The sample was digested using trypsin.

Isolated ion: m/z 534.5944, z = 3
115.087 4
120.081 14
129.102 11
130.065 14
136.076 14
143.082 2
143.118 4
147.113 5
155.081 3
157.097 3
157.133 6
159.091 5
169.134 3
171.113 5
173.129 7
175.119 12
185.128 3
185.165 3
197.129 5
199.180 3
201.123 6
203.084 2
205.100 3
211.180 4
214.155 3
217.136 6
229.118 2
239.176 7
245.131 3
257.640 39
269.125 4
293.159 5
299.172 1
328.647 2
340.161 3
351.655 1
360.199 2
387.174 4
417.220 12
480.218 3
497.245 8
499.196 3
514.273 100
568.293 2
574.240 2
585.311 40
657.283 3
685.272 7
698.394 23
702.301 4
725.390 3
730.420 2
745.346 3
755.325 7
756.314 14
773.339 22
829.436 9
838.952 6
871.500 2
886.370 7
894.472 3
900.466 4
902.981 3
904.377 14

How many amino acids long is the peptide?
Length: 15 residues.

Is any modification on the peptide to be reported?
Modified: yes (carbamidomethylation on C4).

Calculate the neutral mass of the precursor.
The expression (m/z − 1.00728) × 3 evaluates to 1600.761 Da.

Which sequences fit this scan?
QLGC(+57.02)GWAMLAPGNAR
Certainty: very strong, 99%
Not ruled out: none

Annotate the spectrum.
internal LG-28: 143.118
internal PG: 155.081
internal LA-28: 157.133
imm. W: 159.091
internal LG: 171.113
y1: 175.119
internal LA: 185.128
internal AM: 203.084
a2: 214.155
internal ML-28: 217.136
internal ML: 245.131
y5^2+: 257.640
internal PGN: 269.125
y6^2+: 293.159
b3: 299.172
internal APGN: 340.161
y3: 360.199
y4: 417.220
y5-17: 497.245
b5-17: 499.196
y5: 514.273
y6: 585.311
b6-17: 685.272
y7: 698.394
b6: 702.301
a7: 745.346
b7-18: 755.325
b7-17: 756.314
b7: 773.339
y8: 829.436
b8-18: 886.370
y9: 900.466
b8: 904.377

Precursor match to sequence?
The calculated value is m/z 534.5940, and the resulting error is +0.7 ppm.